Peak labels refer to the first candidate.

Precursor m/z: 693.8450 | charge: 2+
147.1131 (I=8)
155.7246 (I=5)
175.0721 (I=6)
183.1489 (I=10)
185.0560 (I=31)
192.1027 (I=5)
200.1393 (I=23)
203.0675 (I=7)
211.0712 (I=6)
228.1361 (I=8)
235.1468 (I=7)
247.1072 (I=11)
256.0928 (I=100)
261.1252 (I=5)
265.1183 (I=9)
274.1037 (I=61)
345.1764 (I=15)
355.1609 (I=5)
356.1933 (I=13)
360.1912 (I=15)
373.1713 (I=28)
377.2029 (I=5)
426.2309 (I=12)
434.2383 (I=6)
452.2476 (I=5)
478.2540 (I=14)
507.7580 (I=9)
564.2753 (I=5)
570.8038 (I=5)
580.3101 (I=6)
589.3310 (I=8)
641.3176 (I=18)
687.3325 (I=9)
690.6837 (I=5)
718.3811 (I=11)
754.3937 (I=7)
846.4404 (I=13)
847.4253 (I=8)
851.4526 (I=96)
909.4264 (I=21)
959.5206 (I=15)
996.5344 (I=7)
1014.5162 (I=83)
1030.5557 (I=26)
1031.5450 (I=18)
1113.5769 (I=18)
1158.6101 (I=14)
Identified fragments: 147.1131 (y1), 175.0721 (a2), 185.0560 (b2-H2O), 203.0675 (b2), 247.1072 (int. YT-H2O), 256.0928 (b3-H2O), 261.1252 (int. YP), 265.1183 (int. YT), 274.1037 (b3), 345.1764 (a4), 355.1609 (b4-H2O), 360.1912 (int. VYP), 373.1713 (b4), 377.2029 (y3), 426.2309 (y7++), 478.2540 (y4), 507.7580 (y8++), 641.3176 (y5), 754.3937 (y6), 851.4526 (y7), 909.4264 (b8), 1014.5162 (y8), 1113.5769 (y9)
Suggested sequence: DSAVYPIYTTEK
Posterior probability: 0.99
Alternative assignments: none
Modified residues: none | Molecular formula: C63H95N13O22 | Calculated monoisotopic mass: 1385.6715 Da | Precursor mass error: +2.9 ppm | Matched intensity: 71% | From protein: Vitellogenin (RvY_01073-1, A0A1D1UL42) | Taxon: Ramazzottius varieornatus | Neutral mass: 1385.675 Da | Residues the ladder does not order: D1-S2, T10-E11

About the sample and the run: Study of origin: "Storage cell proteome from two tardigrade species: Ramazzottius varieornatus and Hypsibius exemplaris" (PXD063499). Species listed for the study: Ramazzottius varieornatus and Hypsibius exemplaris. Sample details: material: storage cells; treatment: starved 48 h. Peptides were produced with trypsin as the protease. Note that the data were acquired on Orbitrap Exploris 480 with HCD fragmentation.